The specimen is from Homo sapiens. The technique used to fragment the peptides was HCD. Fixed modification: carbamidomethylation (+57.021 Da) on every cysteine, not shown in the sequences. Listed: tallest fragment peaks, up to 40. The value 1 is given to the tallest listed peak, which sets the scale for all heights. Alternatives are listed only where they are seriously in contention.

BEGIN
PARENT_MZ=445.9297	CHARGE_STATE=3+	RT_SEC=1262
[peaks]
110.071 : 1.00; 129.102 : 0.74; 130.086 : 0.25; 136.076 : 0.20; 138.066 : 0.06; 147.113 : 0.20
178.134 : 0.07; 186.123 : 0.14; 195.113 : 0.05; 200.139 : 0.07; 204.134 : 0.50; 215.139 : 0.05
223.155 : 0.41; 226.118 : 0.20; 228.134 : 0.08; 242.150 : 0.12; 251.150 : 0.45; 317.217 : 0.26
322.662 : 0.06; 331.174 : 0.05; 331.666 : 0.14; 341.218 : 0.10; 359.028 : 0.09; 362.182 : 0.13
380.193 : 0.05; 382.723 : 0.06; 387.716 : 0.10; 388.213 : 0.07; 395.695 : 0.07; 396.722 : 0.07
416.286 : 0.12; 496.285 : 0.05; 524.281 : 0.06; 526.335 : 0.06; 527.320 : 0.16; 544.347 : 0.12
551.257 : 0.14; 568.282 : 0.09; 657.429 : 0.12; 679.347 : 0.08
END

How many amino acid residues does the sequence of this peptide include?
It has 12 residues.

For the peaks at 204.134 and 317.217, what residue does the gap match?
The step is 113.083; leucine or isoleucine (L/I) has residue mass 113.084 and matches it.

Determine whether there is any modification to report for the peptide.
No modifications to list.

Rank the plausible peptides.
HLEGNKLQVLGK
Confidence: 0.99

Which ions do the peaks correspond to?
mz,ion
110.071,H immonium
129.102,y1-H2O
204.134,y2
251.150,b2
223.155,a2
317.217,y3
130.086,y1-NH3
147.113,y1
527.320,y5-NH3
331.666,b6-NH3++
186.123,y2-H2O
551.257,b5
362.182,b3-H2O
242.150,internal-LQ
544.347,y5
657.429,y6
416.286,y4
387.716,b7-H2O++
341.218,internal-LQV
228.134,internal-QV
679.347,b6
200.139,internal-QV-CO
388.213,b7-NH3++
396.722,b7++
380.193,b3
331.174,b6-H2O++

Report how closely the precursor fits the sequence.
Calc. m/z 445.9296, error +0.2 ppm.

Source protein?
Leucine-rich alpha-2-glycoprotein (LRG1, P02750), residues 218 to 229.

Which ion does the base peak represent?
m/z 110.071: H immonium, the immonium ion of histidine.

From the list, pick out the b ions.
b2, b3, b5, b6 and b7.